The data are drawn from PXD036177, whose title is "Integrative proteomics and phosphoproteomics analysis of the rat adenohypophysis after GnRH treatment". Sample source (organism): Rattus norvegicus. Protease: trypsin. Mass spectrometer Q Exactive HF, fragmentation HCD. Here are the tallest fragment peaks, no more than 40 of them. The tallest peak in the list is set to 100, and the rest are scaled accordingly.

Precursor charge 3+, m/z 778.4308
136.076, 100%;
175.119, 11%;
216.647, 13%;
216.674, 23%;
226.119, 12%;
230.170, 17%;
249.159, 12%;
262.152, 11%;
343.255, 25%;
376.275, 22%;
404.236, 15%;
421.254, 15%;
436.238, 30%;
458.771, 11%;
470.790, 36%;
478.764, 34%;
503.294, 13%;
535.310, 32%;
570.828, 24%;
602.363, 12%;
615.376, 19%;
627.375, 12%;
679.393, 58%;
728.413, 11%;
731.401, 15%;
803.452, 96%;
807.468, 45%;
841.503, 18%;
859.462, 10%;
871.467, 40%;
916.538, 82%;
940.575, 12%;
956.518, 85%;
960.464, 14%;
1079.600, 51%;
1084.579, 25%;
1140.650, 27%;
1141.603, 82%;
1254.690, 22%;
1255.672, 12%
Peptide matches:
1) [+229.1629]-IPFTDIYIGGAPQEVLQSR | confident
Chemical formula: C104[13C]4H170N25[15N]O31
Theoretical neutral mass: 2332.2630 Da
Precursor error: +3.2 ppm
Share of listed intensity explained: 58%
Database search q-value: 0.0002
From protein: Laminin subunit alpha-4 (Lama4, F1LTF8)
Species: Rattus norvegicus
Labelled peaks: y1 (175.119) | y2 (262.152) | y4 (503.294) | y5 (602.363) | y6 (731.401) | y7 (859.462) | y8 (956.518) | y8^2 (478.764) | y10 (1084.579) | y11 (1141.603) | y12 (1254.690) | b1 (343.255) | b5 (803.452) | b6 (916.538) | b7 (1079.600) | int PQ (226.119) | imm(Y) (136.076) | tag ion (230.170)